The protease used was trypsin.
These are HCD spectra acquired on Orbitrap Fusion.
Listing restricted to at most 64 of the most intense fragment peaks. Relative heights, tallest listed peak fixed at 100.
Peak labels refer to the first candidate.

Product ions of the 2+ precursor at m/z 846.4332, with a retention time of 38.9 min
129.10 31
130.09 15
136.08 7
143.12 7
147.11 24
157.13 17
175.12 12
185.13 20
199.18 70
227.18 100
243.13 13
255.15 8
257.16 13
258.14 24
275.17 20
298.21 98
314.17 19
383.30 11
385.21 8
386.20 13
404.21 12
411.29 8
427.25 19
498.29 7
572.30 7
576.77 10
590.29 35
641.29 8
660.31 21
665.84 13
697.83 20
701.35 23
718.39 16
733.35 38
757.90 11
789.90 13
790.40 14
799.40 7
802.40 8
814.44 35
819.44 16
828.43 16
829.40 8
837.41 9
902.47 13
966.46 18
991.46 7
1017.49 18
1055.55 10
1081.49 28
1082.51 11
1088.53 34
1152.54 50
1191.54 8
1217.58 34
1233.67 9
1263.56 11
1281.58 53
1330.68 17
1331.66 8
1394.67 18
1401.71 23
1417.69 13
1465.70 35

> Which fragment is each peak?
129.10 y1-H2O+ | 130.09 y1-NH3+ | 147.11 y1+ | 157.13 LA-CO internal | 185.13 LA internal | 199.18 a2+ | 227.18 b2+ | 243.13 LE internal | 257.16 y2-H2O+ | 258.14 y2-NH3+ | 275.17 y2+ | 298.21 b3+ | 314.17 ALE internal | 383.30 a4+ | 385.21 ALEA internal | 386.20 y3-H2O+ | 404.21 y3+ | 411.29 b4+ | 427.25 LALE internal | 576.77 y9++ | 590.29 y4+ | 641.29 y10++ | 665.84 y11-CH4SO++ | 697.83 y11++ | 701.35 y5-NH3+ | 718.39 y5+ | 733.35 y12++ | 757.90 y13-CH4SO++ | 789.90 y13++ | 790.40 y13++ iso1 | 802.40 y6-NH3+ | 814.44 prec-CH4SO++ | 819.44 y6+ | 902.47 y7-CH4SO+ | 966.46 y7+ | 1081.49 y8+ | 1088.53 y9-CH4SO+ | 1152.54 y9+ | 1217.58 y10-CH4SO+ | 1263.56 y10-H2O+ | 1281.58 y10+ | 1394.67 y11+ | 1417.69 b12+ | 1465.70 y12+

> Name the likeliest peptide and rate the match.
* ILALEADM[+15.9949]TKWEQK 0.99

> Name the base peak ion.
m/z 227.18 corresponds to b2+, i.e. the first 2 residues (IL), charge 1+.

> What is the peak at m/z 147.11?
It is y1+ at m/z 147.11: the last residue (K), charge 1+.

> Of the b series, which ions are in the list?
b2, b3, b4 and b12.